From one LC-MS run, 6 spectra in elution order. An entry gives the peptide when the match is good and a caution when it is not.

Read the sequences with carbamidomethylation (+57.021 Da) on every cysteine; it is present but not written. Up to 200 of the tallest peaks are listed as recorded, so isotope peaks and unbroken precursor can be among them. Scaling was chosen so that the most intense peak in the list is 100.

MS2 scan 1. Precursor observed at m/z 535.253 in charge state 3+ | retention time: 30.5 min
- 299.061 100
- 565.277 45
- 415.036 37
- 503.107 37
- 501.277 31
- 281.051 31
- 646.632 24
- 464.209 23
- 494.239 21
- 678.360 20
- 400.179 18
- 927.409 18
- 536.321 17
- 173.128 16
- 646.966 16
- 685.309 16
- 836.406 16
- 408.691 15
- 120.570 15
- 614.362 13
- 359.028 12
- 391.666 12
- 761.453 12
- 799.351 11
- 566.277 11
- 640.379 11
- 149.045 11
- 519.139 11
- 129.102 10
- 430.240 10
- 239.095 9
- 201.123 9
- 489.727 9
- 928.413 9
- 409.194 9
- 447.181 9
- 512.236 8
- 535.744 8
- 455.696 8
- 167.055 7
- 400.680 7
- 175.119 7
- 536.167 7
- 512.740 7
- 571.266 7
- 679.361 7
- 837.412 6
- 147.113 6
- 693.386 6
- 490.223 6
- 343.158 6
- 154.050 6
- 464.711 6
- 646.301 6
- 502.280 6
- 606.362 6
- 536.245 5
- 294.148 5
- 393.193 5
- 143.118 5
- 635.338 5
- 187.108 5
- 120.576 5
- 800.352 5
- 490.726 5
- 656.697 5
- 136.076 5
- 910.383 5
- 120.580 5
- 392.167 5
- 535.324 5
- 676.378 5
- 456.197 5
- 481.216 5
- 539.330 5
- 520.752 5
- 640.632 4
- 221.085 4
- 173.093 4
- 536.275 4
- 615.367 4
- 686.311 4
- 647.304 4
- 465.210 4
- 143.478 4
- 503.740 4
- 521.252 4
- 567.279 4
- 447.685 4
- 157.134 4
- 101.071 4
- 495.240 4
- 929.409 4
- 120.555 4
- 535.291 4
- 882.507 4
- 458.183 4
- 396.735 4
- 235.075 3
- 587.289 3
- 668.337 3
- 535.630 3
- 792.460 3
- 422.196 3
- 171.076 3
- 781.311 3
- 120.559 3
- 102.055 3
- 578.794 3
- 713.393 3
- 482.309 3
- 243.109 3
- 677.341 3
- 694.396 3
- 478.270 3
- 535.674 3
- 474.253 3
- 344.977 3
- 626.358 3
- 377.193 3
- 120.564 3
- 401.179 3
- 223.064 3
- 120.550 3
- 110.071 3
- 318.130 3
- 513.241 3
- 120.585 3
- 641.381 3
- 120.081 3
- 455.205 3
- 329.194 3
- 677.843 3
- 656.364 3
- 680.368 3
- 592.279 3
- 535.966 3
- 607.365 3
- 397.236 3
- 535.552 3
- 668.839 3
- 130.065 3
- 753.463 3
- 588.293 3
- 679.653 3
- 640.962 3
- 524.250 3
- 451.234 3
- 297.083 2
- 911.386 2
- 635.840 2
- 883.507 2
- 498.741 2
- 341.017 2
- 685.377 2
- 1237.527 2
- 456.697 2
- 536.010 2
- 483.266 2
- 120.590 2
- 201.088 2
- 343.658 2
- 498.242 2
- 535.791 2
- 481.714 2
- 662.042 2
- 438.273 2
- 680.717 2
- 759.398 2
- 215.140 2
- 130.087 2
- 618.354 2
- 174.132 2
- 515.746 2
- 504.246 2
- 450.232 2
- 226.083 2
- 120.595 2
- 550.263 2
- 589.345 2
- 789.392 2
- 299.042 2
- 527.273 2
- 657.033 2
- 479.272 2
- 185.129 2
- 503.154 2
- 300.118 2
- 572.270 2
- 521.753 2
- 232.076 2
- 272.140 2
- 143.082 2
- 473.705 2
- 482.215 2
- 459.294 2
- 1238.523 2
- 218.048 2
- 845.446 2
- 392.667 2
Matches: no peptide assigned

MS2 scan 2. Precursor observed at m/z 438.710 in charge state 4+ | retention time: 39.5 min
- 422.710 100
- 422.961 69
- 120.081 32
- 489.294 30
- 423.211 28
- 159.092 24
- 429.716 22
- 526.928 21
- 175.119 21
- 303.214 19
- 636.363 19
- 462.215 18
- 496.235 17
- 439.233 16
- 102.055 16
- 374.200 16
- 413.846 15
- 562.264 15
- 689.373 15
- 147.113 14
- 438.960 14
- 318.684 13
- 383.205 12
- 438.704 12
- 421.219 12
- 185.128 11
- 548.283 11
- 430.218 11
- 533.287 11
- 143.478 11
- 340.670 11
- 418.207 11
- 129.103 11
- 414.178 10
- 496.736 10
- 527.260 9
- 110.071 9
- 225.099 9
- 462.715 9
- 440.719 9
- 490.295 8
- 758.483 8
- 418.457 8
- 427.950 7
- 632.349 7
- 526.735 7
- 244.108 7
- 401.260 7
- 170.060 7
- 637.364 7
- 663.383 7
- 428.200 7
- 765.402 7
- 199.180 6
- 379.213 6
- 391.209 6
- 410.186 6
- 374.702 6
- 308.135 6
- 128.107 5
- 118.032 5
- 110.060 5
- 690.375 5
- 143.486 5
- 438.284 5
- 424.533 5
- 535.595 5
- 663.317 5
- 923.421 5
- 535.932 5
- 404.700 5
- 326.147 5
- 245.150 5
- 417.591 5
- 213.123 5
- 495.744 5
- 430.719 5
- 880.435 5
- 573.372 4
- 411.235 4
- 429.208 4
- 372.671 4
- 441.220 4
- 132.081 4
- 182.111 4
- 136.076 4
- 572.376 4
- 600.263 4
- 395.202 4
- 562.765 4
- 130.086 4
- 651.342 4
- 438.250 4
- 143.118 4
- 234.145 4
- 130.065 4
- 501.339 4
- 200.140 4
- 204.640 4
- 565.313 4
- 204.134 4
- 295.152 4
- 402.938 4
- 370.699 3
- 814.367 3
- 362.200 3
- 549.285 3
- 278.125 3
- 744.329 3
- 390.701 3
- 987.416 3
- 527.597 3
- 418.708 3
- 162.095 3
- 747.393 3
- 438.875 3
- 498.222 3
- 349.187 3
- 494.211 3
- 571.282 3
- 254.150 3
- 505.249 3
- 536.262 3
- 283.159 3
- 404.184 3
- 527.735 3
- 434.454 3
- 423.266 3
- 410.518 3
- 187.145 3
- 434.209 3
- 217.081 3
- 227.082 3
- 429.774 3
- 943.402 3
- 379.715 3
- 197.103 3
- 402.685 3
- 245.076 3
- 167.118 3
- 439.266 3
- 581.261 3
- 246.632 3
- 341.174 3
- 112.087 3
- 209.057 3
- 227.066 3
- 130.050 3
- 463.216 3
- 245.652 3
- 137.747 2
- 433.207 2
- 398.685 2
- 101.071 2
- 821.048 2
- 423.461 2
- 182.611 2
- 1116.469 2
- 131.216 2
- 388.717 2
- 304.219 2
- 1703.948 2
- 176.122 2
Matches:
  [+26.0157]-M[+15.9949]GRIEDQDEFWKR 85%
Protein's organism: Caenorhabditis elegans
Annotated peaks:
- Imm-Q, 101.07
- Imm-E, 102.06
- Imm-R-17, 112.09
- Imm-F, 120.08
- Imm-W, 159.09
- y1, 175.12
- y1 13C, 176.12
- y3^2, 245.15
- y3^2 13C, 245.65
- y2, 303.21
- y2 13C, 304.22
- y4^2, 318.68
- b6^2, 372.67
- y5-18^2, 374.20
- y5-18^2 13C, 374.70
- y5^2, 383.21
- parent-64^4, 422.71
- parent-64^4 13C, 422.96
- parent-64^4 13C2, 423.21
- parent-64^4 13C3, 423.46
- parent-18^4, 434.21
- parent-17^4, 434.45
- y6^2, 440.72
- y6^2 13C, 441.22
- y3, 489.29
- y3 13C, 490.30
- b8^2, 494.21
- y7-18^2, 495.74
- y7-17^2, 496.24
- y7-17^2 13C, 496.74
- y12^3, 526.93
- y12^3 13C, 527.26
- y12^3 13C2, 527.60
- y8^2, 562.26
- y8^2 13C, 562.77
- b5-64, 565.31
- y4, 636.36
- y4 13C, 637.36
- b6, 744.33
- y5-18, 747.39
- y5, 765.40
- y6, 880.44
- b8-64, 923.42
- b8, 987.42
- b9, 1116.47

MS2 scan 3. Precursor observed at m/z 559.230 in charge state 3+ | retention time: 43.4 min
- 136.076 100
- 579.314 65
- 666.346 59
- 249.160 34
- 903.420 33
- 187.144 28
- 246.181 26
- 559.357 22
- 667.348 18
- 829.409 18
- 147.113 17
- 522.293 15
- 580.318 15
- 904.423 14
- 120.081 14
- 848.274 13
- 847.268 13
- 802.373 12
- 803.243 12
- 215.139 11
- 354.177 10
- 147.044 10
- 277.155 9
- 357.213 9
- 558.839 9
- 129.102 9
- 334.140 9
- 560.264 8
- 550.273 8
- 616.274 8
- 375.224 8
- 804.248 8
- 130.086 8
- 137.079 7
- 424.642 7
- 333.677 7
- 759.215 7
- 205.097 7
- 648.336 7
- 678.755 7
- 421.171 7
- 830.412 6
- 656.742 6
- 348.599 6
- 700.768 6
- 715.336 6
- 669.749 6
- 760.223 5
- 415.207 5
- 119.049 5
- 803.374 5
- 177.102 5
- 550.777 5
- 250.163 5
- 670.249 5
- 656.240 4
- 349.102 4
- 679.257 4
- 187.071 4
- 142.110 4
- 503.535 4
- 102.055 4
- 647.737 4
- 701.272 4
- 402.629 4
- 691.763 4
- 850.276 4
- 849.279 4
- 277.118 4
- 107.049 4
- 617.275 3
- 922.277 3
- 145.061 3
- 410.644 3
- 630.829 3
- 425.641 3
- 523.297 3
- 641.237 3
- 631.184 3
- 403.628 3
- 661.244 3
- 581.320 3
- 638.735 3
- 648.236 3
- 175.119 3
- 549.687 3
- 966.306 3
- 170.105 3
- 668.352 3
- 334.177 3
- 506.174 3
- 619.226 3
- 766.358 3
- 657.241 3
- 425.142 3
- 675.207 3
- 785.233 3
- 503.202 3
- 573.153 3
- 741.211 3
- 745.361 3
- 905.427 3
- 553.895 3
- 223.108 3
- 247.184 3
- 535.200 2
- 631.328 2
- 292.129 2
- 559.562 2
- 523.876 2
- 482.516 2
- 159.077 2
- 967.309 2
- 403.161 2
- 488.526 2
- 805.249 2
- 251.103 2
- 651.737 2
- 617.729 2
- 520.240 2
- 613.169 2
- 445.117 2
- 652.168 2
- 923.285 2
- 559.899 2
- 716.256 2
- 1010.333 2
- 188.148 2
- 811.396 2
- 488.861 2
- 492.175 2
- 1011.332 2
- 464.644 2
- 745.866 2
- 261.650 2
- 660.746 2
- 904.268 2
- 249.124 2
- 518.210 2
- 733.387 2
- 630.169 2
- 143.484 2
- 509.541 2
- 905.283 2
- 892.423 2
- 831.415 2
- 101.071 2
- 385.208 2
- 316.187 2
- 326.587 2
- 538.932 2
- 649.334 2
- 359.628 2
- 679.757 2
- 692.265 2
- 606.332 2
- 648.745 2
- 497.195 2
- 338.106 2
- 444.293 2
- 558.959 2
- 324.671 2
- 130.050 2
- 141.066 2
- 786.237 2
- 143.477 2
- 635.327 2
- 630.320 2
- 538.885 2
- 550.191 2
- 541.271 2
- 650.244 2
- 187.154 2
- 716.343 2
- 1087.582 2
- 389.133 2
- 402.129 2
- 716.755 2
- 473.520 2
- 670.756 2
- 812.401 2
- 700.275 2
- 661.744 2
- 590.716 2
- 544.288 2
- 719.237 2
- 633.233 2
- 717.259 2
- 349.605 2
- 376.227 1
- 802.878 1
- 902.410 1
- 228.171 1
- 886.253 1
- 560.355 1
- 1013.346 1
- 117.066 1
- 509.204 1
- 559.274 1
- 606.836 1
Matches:
  YLTTEGEYSGFEVK with an iron(III) ion in place of three protons (+52.911 Da) (unlocalised) 90%
Protein's organism: Caenorhabditis elegans
Annotated peaks:
- Imm-E, 102.06
- internal SG-28, 117.07
- Imm-F, 120.08
- y1-18, 129.10
- y1-17, 130.09
- Imm-Y, 136.08
- Imm-Y 13C, 137.08
- internal SG, 145.06
- y1, 147.11
- internal GE-28, 159.08
- internal GF-28, 177.10
- internal GE, 187.07
- internal LT-28, 187.14
- internal LT-28 13C, 188.15
- internal GF, 205.10
- internal LT, 215.14
- internal YS-28, 223.11
- y2-18, 228.17
- y2, 246.18
- y2 13C, 247.18
- internal FE-28, 249.12
- a2, 249.16
- a2 13C, 250.16
- internal YS, 251.10
- y4^2, 261.65
- internal FE, 277.12
- b2, 277.16
- internal SGF, 292.13
- internal LTT, 316.19
- y6-18^2, 324.67
- y6^2, 333.68
- internal GFE, 334.14
- y6^2 13C, 334.18
- y3-18, 357.21
- y3, 375.22
- y3 13C, 376.23
- y7^2, 415.21
- internal SGFE, 421.17
- y4, 522.29
- y4 13C, 523.30
- y5, 579.31
- y5 13C, 580.32
- y5 13C2, 581.32
- y6-18, 648.34
- y6-18 13C, 649.33
- y6, 666.35
- y6 13C, 667.35
- y6 13C2, 668.35
- y7-18, 811.40
- y7-18 13C, 812.40
- y7, 829.41
- y7 13C, 830.41
- y7 13C2, 831.42
- b7, 847.27
- b7 13C, 848.27
- b7 13C2, 849.28
- b7 13C3, 850.28
- b8, 1010.33
- b8 13C, 1011.33

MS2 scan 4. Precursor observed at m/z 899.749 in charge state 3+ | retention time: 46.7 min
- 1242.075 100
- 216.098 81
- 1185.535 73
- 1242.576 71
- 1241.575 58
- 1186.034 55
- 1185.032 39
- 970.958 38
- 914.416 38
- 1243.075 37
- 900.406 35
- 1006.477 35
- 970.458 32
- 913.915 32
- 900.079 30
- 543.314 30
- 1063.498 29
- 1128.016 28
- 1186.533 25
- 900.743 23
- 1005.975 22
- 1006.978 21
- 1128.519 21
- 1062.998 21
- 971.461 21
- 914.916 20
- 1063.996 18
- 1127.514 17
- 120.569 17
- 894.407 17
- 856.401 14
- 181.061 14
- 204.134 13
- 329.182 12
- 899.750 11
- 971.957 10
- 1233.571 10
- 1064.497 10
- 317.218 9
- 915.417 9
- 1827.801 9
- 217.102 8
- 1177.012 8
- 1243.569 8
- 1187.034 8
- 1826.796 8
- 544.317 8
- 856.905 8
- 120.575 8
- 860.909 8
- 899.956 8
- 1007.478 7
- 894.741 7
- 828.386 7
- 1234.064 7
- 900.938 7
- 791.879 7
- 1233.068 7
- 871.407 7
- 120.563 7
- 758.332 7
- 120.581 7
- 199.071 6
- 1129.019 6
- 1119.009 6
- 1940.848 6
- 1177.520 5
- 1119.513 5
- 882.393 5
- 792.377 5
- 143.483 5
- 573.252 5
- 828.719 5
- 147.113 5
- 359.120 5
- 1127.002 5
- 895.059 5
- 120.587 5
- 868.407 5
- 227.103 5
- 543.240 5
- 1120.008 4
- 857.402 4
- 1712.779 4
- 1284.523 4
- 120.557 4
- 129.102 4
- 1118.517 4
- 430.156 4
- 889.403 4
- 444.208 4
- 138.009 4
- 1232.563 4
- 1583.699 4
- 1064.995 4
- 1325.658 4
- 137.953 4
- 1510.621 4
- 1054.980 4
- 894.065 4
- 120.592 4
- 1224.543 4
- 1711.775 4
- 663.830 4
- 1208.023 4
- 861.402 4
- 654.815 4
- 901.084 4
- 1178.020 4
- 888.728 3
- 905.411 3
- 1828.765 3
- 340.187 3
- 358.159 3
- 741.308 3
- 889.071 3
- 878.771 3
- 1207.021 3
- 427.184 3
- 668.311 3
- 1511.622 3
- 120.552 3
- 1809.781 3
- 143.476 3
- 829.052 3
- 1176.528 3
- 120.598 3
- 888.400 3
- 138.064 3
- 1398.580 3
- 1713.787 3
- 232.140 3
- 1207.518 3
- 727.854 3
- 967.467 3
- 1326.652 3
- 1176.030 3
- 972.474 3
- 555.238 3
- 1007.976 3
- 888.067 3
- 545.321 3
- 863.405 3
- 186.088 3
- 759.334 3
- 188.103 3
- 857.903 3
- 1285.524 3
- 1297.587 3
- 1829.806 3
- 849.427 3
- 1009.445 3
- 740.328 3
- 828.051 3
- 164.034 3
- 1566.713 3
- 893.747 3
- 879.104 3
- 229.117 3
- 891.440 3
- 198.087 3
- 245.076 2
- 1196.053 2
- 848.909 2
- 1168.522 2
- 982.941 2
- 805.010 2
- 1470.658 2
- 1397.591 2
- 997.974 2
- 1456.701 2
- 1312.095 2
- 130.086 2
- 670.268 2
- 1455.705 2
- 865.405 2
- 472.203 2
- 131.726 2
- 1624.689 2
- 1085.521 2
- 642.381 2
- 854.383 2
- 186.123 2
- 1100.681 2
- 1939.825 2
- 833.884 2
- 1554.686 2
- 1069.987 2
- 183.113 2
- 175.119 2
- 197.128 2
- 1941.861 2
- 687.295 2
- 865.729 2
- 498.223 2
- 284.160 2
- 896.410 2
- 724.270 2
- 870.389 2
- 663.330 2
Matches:
  SQLDENAIDEQESYRNM[+31.9898]VPEIGK 85%
Molecular formula: C111H177N31O45S; Protein's organism: Caenorhabditis elegans
Annotated peaks:
- y1-18, 129.10
- y1-17, 130.09
- y1, 147.11
- internal NA, 186.09
- y2-18, 186.12
- a2, 188.10
- internal VP, 197.13
- b2-18, 198.09
- b2-17, 199.07
- y2, 204.13
- b2, 216.10
- b2 13C, 217.10
- internal PE, 227.10
- internal LD, 229.12
- internal DE, 245.08
- y3, 317.22
- b3, 329.18
- internal PEI, 340.19
- internal LDE, 358.16
- internal DEN, 359.12
- b4-17, 427.18
- internal DENA, 430.16
- b4, 444.21
- internal LDEN, 472.20
- y5, 543.31
- y5 13C, 544.32
- y5 13C2, 545.32
- b5-18, 555.24
- b5, 573.25
- y6, 642.38
- y11-17^2, 654.82
- y11^2, 663.33
- b6-17, 670.27
- b6, 687.30
- y12^2, 727.85
- b7-18, 740.33
- b7-17, 741.31
- b7, 758.33
- b7 13C, 759.33
- y13^2, 791.88
- y13^2 13C, 792.38
- y21^3, 828.05
- y21^3 13C, 828.39
- y21^3 13C2, 828.72
- y21^3 13C3, 829.05
- b8-17, 854.38
- y14^2, 856.40
- y14^2 13C, 856.91
- y14^2 13C2, 857.40
- y14^2 13C3, 857.90
- b8, 871.41
- parent-18^3, 893.75
- parent-17^3, 894.07
- parent^3, 899.75
- parent^3 13C, 900.08
- parent^3 13C2, 900.41
- parent^3 13C3, 900.74
- y15^2, 913.92
- y15^2 13C, 914.42
- y15^2 13C2, 914.92
- y15^2 13C3, 915.42
- y16^2, 970.46
- y16^2 13C, 970.96
- y16^2 13C2, 971.46
- y16^2 13C3, 971.96
- y17^2, 1005.98
- y17^2 13C, 1006.48
- y17^2 13C2, 1006.98
- y17^2 13C3, 1007.48
- y18^2, 1063.00
- y18^2 13C, 1063.50
- y18^2 13C2, 1064.00
- y18^2 13C3, 1064.50
- y19-18^2, 1118.52
- y19^2, 1127.51
- y19^2 13C, 1128.02
- y19^2 13C2, 1128.52
- y19^2 13C3, 1129.02
- y20-18^2, 1176.03
- y20-18^2 13C, 1176.53
- y20^2, 1185.03
- y20^2 13C, 1185.54
- y20^2 13C2, 1186.03
- y20^2 13C3, 1186.53
- y21-18^2, 1232.56
- y21-17^2, 1233.07
- y21-17^2 13C, 1233.57
- y21-17^2 13C2, 1234.06
- y21^2, 1241.58
- y21^2 13C, 1242.08
- y21^2 13C2, 1242.58
- y21^2 13C3, 1243.08
- y11, 1325.66
- y11 13C, 1326.65
- y15-17, 1809.78

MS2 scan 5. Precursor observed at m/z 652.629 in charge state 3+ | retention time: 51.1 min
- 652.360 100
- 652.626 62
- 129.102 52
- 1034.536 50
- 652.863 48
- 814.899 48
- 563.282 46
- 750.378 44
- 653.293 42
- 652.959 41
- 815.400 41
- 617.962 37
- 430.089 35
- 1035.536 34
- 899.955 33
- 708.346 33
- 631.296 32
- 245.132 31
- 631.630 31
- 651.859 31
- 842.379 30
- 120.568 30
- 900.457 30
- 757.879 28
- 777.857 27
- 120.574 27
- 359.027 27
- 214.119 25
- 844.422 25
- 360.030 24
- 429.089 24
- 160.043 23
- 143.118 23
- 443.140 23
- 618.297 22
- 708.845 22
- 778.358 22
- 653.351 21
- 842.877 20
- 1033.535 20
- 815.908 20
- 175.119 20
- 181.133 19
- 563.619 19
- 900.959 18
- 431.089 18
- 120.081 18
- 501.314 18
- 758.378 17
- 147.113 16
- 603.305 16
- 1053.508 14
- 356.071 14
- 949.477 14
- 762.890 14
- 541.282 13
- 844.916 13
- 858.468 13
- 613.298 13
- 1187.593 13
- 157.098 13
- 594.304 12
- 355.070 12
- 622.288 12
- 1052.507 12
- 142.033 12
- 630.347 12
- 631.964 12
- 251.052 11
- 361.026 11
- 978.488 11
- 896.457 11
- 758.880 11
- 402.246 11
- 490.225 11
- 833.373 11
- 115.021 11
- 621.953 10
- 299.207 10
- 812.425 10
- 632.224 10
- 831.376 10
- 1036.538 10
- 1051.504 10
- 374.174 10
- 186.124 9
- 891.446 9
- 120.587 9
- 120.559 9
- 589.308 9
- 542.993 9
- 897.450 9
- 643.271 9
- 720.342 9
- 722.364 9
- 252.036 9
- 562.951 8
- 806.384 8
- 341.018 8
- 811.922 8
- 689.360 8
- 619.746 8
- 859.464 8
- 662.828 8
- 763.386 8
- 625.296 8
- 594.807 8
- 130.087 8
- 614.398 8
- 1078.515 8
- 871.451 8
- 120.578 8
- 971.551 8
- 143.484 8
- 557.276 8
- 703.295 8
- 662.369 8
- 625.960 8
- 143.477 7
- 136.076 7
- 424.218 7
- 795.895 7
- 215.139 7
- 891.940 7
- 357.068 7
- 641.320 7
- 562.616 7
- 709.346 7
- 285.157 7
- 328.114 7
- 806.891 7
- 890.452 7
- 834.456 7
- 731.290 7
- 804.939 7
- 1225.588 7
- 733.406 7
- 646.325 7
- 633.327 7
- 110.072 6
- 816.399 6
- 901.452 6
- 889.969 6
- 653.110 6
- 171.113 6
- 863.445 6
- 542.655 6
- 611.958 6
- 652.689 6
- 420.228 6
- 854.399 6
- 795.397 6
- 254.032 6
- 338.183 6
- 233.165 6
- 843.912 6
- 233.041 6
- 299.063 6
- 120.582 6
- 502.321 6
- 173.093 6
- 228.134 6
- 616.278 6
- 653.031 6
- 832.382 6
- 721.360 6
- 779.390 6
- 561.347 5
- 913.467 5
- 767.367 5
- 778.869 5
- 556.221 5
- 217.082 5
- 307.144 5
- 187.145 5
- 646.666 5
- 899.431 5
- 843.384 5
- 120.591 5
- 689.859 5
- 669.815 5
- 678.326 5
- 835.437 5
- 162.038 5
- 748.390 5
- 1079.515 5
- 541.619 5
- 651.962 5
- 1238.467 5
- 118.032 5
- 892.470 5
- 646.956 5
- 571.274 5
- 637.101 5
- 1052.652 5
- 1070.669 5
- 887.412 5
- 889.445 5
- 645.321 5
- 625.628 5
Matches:
  [+27.9949]-MLEDDVFEDTANKICK 90%
Molecular formula: C82H130N20O31S2; Protein's organism: Caenorhabditis elegans
Annotated peaks:
- Imm-F, 120.08
- y1-18, 129.10
- y1-17, 130.09
- y1, 147.11
- b1, 160.04
- a2, 245.13
- y2, 307.14
- a3, 374.17
- y3, 420.23
- y10^2, 613.30
- b5, 632.22
- parent-17^3, 646.96
- parent^3, 652.63
- parent^3 13C, 652.96
- parent^3 13C2, 653.29
- y5, 662.37
- y11^2, 662.83
- a6, 703.30
- y12^2, 720.34
- b6, 731.29
- y6, 733.41
- y13^2, 777.86
- y13^2 13C, 778.36
- y14-18^2, 833.37
- y7, 834.46
- y14^2, 842.38
- y14^2 13C, 842.88
- y14^2 13C2, 843.38
- y8, 949.48
- y9, 1078.52
- y9 13C, 1079.52
- y10, 1225.59

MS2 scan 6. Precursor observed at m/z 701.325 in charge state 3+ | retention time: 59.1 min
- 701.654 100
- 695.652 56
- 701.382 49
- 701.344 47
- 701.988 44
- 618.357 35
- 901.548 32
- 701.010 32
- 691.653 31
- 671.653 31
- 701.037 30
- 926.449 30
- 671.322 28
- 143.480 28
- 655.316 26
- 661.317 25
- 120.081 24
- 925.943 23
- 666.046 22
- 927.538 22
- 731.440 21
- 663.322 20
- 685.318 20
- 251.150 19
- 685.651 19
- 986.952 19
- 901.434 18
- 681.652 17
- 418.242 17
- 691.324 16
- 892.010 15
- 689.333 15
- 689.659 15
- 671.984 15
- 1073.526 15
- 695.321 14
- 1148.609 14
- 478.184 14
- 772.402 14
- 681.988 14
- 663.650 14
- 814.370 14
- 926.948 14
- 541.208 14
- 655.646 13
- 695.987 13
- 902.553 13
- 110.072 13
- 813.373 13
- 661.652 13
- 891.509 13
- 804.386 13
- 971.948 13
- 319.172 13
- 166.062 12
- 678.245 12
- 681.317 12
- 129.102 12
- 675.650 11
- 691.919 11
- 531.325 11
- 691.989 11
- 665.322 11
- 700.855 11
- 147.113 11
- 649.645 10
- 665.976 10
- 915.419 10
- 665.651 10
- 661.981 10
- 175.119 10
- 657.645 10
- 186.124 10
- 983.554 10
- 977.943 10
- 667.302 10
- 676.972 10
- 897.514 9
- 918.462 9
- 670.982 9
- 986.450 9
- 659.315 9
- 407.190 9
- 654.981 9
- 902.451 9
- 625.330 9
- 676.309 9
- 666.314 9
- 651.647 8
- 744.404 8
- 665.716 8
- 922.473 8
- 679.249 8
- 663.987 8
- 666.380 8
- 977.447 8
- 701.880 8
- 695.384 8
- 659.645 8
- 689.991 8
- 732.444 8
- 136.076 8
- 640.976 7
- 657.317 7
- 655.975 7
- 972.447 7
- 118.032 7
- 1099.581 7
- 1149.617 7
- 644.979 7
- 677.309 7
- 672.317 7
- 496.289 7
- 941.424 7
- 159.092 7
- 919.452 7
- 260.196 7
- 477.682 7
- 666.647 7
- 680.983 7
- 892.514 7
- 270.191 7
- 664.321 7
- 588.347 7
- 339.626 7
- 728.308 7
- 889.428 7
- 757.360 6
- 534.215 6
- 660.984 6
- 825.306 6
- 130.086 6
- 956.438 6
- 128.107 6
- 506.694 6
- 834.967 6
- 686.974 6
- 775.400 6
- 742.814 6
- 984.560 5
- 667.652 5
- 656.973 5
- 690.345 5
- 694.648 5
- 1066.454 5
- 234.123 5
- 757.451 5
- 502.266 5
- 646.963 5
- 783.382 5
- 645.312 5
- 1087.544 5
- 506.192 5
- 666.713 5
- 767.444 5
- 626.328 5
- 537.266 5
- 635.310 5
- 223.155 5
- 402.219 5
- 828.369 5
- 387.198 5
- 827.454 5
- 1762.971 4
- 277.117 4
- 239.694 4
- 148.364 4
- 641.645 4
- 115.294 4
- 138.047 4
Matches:
  RIPEEFESCGLLSIVGSR and an iron(III) ion in place of three protons (+52.911 Da), position not fixed by the fragments 90%
Protein's organism: Caenorhabditis elegans
Annotated peaks:
- Imm-F, 120.08
- y1, 175.12
- b2, 270.19
- y3, 319.17
- b5^2, 339.63
- y4, 418.24
- b7^2, 477.68
- b4, 496.29
- y5, 531.33
- y6, 618.36
- b5, 678.25
- b5 13C, 679.25
- parent-18^3, 695.32
- parent-17^3, 695.65
- parent-17^3 13C, 695.99
- y7, 731.44
- y7 13C, 732.44
- b12^2, 742.81
- b6, 825.31
- y9, 901.55
- y9 13C, 902.55
- y11, 1148.61
- y11 13C, 1149.62

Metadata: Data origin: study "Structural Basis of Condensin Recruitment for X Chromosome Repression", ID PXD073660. The sample was taken from Caenorhabditis elegans. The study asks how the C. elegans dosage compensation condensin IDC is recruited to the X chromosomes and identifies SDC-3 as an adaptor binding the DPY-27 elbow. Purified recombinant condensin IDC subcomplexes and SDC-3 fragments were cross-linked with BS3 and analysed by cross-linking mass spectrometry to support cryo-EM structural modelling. Proteolysis: trypsin. Mass spectrometer: Orbitrap Ascend.